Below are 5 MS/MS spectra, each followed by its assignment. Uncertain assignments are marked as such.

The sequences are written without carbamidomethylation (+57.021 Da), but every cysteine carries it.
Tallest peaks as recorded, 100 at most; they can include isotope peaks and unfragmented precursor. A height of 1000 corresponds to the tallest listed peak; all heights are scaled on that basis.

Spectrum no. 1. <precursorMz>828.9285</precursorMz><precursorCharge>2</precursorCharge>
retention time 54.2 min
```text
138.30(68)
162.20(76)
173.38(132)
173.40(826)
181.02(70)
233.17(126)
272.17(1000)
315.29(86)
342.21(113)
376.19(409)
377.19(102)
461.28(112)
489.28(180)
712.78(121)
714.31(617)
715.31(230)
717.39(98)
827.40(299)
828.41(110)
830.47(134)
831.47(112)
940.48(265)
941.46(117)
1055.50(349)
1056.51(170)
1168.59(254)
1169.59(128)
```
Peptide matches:
  FLDLLN[Deamidated]LLPDDDPR [90%]
Error: +1.1 ppm | Intensity explained: 66% | Bond coverage: 6 of 13 | Protein: Thioredoxin (trxA1, A0A0D8FWZ9) | Position in protein: 211-224
Interpreted peaks: 233.17 a2, 272.17 y2, 342.21 int LDL, 376.19 b3, 377.19 b3 isotope, 461.28 a4, 489.28 b4, 714.31 y6, 715.31 y6 isotope, 717.39 b6, 940.48 y8, 1055.50 y9, 1056.51 y9 isotope, 1168.59 y10, 1169.59 y10 isotope

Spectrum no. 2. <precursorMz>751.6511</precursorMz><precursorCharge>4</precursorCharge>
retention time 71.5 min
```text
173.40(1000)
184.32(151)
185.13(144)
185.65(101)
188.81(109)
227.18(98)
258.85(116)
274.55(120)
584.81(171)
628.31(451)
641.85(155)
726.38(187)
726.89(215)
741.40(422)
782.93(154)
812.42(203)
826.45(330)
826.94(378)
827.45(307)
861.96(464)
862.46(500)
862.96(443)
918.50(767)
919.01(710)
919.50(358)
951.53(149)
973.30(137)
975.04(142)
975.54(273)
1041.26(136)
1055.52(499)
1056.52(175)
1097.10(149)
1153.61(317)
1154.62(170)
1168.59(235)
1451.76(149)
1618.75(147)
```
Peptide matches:
  RAN[Deamidated]DVAIADQLLASIGQISDIFWETKK [85%]
  other [15%]
Error: +1.3 ppm | Intensity explained: 78% | Bond coverage: 11 of 26 | Protein: Superoxide dismutase [Ni] (sodN, A0A0D8FWJ3) | Position in protein: 177-203
Interpreted peaks: 185.13 int AI, 227.18 int LL, 584.81 b11^2, 628.31 b6, 726.38 y12^2, 726.89 y12^2 isotope, 741.40 b7, 782.93 y13^2, 812.42 b8, 826.45 y14^2, 826.94 y14^2 isotope, 827.45 y14^2 2nd isotope, 861.96 y15^2, 862.46 y15^2 isotope, 862.96 y15^2 2nd isotope, 918.50 y16^2, 919.01 y16^2 isotope, 919.50 y16^2 2nd isotope, 951.53 y7, 975.04 y17^2, 975.54 y17^2 isotope, 1055.52 b10, 1056.52 b10 isotope, 1153.61 y9, 1154.62 y9 isotope, 1168.59 b11, 1451.76 y12

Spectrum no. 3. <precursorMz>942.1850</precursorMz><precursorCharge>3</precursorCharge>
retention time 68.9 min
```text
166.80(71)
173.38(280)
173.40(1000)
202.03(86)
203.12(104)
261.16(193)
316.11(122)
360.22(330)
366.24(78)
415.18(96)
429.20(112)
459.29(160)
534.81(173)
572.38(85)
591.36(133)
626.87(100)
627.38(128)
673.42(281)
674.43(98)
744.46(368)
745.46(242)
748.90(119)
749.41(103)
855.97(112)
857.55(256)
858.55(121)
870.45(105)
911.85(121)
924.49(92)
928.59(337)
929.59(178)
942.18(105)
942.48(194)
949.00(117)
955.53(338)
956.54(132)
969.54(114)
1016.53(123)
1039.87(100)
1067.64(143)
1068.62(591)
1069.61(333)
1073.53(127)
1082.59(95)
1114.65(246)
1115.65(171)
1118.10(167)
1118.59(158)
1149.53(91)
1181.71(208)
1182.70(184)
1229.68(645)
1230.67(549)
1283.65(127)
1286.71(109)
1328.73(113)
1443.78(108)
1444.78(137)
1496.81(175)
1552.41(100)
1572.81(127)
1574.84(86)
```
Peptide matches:
  VMQ[Deamidated]SGKPLLIIAEDVDGEALATLVVNK [85%]
  other [15%]
Error: +1.0 ppm | Intensity explained: 60% | Bond coverage: 16 of 26 | Protein: Chaperonin GroEL (groL2, A0A0D8FWT3) | Position in protein: 238-264
Interpreted peaks: 203.12 a2, 261.16 y2, 316.11 int AED, 360.22 y3, 415.18 int AEDV, 429.20 int IAED, 459.29 y4, 534.81 b10^2, 572.38 y5, 591.36 b11^2, 626.87 b12^2, 673.42 y6, 674.43 y6 isotope, 744.46 y7, 745.46 y7 isotope, 748.90 b14^2, 749.41 b14^2 isotope, 857.55 y8, 858.55 y8 isotope, 870.45 y17-NH3^2, 928.59 y9, 929.59 y9 isotope, 949.00 b18^2, 955.53 b9, 956.54 b9 isotope, 1068.62 b10, 1114.65 y11, 1118.10 b22-H2O^2, 1118.59 b22-H2O^2 isotope, 1181.71 b11, 1229.68 y12, 1328.73 y13, 1443.78 y14, 1444.78 y14 isotope, 1496.81 b14, 1572.81 y15

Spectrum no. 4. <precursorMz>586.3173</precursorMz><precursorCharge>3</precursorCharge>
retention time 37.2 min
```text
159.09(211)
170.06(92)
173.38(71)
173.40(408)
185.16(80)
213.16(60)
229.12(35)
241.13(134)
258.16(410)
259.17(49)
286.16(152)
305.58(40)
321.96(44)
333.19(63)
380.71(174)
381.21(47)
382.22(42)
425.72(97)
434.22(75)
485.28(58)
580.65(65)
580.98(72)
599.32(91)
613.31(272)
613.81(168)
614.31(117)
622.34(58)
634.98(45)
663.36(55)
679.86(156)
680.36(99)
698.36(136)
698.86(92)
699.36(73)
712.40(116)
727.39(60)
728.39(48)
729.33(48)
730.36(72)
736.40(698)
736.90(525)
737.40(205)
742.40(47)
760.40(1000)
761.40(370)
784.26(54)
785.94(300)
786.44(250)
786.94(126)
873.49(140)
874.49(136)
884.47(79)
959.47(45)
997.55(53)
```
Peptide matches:
  WVIN[Deamidated]QNKLPGTTAWK [60%]
  WVINQ[Deamidated]NKLPGTTAWK [20%]
  WVINQN[Deamidated]KLPGTTAWK [15%]
These differ only in where the modification sits.
Protein: N,N-dimethylformamidase beta subunit-like C-terminal domain-containing protein (FEAC_25180, A0A0D8FRJ6) | Position in protein: 73-87
Interpreted peaks (top candidate): 159.09 imm(W), 185.16 int VI-CO, 213.16 int VI, 229.12 int IN[Deamidated], 258.16 a2, 259.17 a2 isotope, 286.16 b2, 333.19 y2, 380.71 y7^2, 381.21 y7^2 isotope, 434.22 b7-NH3^2, 580.65 prec-NH3^3, 580.98 prec-NH3^3 isotope, 622.34 y11^2, 663.36 y6, 679.86 y12^2, 680.36 y12^2 isotope, 727.39 y13-H2O^2, 736.40 y13^2, 736.90 y13^2 isotope, 737.40 y13^2 2nd isotope, 760.40 y7, 761.40 y7 isotope, 785.94 y14^2, 786.44 y14^2 isotope, 786.94 y14^2 2nd isotope, 873.49 y8, 874.49 y8 isotope, 884.47 b7, 997.55 b8

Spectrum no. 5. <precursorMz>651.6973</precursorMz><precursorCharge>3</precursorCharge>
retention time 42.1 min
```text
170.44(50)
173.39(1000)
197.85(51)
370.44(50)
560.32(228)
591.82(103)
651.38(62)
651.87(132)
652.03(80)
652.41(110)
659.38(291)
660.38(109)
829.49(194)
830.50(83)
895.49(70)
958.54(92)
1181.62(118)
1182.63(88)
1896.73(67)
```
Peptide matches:
  LALQGDPTVTQGIVSALNR [90%]
Error: +0.5 ppm | Intensity explained: 36% | Bond coverage: 5 of 18 | Protein: Putative serine protease HtrA (htrA, A0A0D8FYJ5) | Position in protein: 316-334
Interpreted peaks: 560.32 y5, 659.38 y6, 829.49 y8, 830.50 y8 isotope, 895.49 b9, 1181.62 b12, 1182.63 b12 isotope

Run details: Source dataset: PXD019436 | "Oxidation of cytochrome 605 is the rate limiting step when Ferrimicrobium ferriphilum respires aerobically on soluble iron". Organism of origin: Ferrimicrobium acidiphilum DSM 19497. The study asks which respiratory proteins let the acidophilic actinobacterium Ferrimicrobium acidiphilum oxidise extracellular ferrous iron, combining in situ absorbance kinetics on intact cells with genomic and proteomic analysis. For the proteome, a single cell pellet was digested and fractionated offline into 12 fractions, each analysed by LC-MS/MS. Proteins were subjected to digestion with trypsin. Data were collected with HCD fragmentation on Orbitrap Fusion.